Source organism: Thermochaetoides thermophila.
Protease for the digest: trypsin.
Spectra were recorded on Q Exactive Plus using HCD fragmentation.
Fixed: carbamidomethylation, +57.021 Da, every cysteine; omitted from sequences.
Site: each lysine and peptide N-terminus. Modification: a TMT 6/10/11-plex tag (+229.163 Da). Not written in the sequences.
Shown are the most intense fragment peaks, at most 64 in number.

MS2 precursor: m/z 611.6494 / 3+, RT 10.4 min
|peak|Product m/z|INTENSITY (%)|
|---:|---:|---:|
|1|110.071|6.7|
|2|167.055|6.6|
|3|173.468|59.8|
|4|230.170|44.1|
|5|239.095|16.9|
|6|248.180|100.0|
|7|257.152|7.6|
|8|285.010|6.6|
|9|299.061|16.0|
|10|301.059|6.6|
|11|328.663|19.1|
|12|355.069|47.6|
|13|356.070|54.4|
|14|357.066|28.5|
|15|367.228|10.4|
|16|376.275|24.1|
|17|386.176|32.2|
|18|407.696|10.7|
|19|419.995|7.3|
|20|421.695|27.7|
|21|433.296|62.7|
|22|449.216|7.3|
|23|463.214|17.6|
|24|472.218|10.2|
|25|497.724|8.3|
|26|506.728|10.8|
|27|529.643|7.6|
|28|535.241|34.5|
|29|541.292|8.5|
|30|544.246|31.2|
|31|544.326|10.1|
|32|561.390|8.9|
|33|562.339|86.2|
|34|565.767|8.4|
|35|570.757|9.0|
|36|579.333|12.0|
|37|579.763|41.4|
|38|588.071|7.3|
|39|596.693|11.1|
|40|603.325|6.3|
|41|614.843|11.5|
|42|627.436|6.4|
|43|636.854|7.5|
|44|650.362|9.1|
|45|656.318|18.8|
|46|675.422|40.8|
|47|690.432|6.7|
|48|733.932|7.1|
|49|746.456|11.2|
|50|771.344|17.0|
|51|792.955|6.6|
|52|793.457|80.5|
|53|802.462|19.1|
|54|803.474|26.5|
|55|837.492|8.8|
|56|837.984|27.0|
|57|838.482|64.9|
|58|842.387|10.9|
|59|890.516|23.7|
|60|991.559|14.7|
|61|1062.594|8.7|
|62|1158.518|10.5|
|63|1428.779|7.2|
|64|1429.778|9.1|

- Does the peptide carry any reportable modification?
  Yes, the peptide carries deamidation on N5.

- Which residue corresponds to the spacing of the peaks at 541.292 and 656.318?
  With a residue mass of 115.027, aspartate (D) matches the gap of 115.026.

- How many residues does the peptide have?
  14 residues in total.

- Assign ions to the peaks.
  376.275 y1; 433.296 y2; 562.339 y3; 675.422 y4; 746.456 y5; 803.474 y6; 890.516 y7; 991.559 y8; 1062.594 y9; 541.292 b3; 656.318 b4; 328.663 b4++; 771.344 b5; 386.176 b5++; 842.387 b6; 421.695 b6++; 472.218 b7++; 544.246 b9++; 1158.518 b10; 579.763 b10++; 544.326 y3-H2O; 463.214 b7-H2O++; 506.728 b8-H2O++; 535.241 b9-H2O++; 570.757 b10-H2O++; 110.071 immonium H; 230.170 whole tag

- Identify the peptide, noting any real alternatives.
  SSHDN[+0.9840]ATSGAIEGK
Chance of being right: 99%